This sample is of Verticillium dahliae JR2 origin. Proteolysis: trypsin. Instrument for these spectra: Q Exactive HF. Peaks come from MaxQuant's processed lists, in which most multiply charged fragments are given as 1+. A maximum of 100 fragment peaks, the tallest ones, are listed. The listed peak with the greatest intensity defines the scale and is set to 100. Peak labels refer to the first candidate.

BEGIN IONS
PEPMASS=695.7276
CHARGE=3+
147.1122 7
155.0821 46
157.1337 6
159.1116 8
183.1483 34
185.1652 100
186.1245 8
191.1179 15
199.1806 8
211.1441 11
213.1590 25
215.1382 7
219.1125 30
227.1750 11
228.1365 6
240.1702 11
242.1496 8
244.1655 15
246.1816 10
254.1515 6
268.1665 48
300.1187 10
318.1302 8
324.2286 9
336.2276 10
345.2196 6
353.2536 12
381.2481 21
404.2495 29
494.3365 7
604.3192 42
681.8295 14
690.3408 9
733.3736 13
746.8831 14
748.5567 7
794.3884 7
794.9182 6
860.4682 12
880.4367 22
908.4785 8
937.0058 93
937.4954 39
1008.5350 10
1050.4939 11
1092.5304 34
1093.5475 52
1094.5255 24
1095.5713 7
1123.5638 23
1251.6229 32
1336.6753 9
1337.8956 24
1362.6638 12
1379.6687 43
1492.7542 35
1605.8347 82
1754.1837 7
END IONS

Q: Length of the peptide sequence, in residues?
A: The peptide has 19 residues.

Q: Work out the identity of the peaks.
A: 147.1122 = y1, 246.1816 = y2, 404.2495 = y4, 604.3192 = y6, 733.3736 = y7, 880.4367 = y8, 1008.5350 = y9, 1123.5638 = y10, 1251.6229 = y11, 1379.6687 = y12, 690.3408 = y12++, 1492.7542 = y13, 746.8831 = y13++, 1605.8347 = y14, 908.4785 = y16++, 937.0058 = y17++, 213.1590 = b2, 1362.6638 = y12-NH3, 681.8295 = y12-NH3++, 794.9182 = y14-NH3++, 185.1652 = a2, 155.0821 = GP internal, 183.1483 = PI-CO internal, 199.1806 = IL-CO internal, 211.1441 = PI internal, 227.1750 = IL internal, 242.1496 = LQ internal, 254.1515 = VGP internal, 268.1665 = GPI internal, 324.2286 = PIL internal, 381.2481 = GPIL internal

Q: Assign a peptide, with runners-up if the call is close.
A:
1. LVGPILLQQDKFEAEGTVK, 0.99

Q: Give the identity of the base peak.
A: The ion observed at m/z 185.1652 is a2. It represents the first 2 residues (LV), charge 1+, minus CO.

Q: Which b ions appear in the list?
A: b2.